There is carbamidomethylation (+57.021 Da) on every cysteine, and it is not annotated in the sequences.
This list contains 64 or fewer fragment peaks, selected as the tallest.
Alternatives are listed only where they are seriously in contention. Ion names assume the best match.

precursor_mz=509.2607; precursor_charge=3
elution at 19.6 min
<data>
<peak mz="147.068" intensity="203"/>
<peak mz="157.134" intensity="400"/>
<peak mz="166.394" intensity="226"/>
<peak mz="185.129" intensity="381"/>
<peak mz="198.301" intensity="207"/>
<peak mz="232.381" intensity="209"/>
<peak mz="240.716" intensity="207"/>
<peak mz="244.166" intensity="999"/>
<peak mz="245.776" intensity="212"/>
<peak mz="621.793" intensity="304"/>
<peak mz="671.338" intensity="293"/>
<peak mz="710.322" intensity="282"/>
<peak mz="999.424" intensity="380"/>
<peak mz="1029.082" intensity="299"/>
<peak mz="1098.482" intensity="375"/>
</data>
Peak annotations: y(2)+ +PK (244.166) | y(12)++ (621.793) | y(13)++ +V (671.338) | b(2)+ +AL (185.129) | a(2)+ (157.134)
Suggested sequence: ALVM[Oxidation]AAPHTATSDPK
Probability: 60%
Close rivals: another sequence or form (40%)
Precursor neutral mass: 1524.760 Da

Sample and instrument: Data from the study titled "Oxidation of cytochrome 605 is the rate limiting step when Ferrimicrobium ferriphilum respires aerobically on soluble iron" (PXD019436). The biological source of the sample is Ferrimicrobium acidiphilum DSM 19497. Conditions of this sample: strain: DSM 19497; material: cells. Digestion of the proteins employed trypsin. Recorded with HCD fragmentation (instrument: Orbitrap Fusion).